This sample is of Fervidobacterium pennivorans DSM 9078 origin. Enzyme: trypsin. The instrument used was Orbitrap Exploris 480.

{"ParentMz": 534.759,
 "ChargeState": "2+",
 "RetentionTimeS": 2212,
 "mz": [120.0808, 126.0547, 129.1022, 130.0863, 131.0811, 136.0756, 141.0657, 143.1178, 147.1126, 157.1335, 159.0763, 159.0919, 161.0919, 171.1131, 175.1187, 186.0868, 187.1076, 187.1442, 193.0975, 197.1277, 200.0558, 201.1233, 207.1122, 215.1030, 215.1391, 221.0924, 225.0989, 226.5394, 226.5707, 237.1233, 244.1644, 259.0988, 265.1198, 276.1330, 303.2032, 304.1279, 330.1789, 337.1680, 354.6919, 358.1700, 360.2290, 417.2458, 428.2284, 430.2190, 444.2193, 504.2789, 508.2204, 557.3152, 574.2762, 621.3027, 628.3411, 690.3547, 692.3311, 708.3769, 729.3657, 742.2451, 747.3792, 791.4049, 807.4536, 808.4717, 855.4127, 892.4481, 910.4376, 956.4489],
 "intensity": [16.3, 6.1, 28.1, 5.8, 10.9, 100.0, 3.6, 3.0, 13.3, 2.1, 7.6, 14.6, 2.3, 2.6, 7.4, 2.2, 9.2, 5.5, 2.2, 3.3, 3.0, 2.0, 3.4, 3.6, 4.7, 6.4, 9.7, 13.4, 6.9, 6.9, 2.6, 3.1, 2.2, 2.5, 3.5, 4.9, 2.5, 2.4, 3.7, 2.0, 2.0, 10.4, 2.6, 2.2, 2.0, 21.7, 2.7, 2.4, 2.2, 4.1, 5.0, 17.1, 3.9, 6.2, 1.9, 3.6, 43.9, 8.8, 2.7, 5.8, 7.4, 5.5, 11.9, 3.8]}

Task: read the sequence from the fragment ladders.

The 2+ precursor at m/z 534.759 corresponds to a neutral mass of 1067.503 Da.

Stepping through the y ions from the C-terminus, beginning from water plus a proton (19.018):
y1 147.1126: +128.0948 = K
y? 303.2032: +156.0906 = a gap, perhaps R, or G + V
y? 360.2290: +57.0258 = G
y? 417.2458: +57.0168 = G
y? 504.2789: +87.0331 = S
y? 690.3547: +186.0758 = W
y? 747.3792: +57.0245 = G
y? 910.4376: +163.0584 = Y
The last y ion falls 158.07 short of MH+, which corresponds to a gap, perhaps A + S, or G + T

These steps get as far as <158.07>YGWSGG<156.0906>K, leaving the gaps open.

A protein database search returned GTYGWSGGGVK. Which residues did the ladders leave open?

GT weighs 158.069, for the gap of 158.07.
GV weighs 156.090, for the gap of 156.0906.
The whole peptide comes to 1067.504 Da, against 1067.503 measured.

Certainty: confident, 99%
Fragment annotation: 147.1126 -> y1, 303.2032 -> y3, 360.2290 -> y4, 417.2458 -> y5, 504.2789 -> y6, 690.3547 -> y7, 747.3792 -> y8, 910.4376 -> y9, 159.0763 -> b2, 129.1022 -> y1-H2O, 130.0863 -> y1-NH3, 337.1680 -> y7-NH3 2+, 729.3657 -> y8-H2O, 141.0657 -> b2-H2O, 304.1279 -> b3-H2O, 131.0811 -> a2, 193.0975 -> int YG-CO, 221.0924 -> int YG, 237.1233 -> int TY-CO, 265.1198 -> int TY, 508.2204 -> int TYGW, 136.0756 -> immonium Y, 159.0919 -> immonium W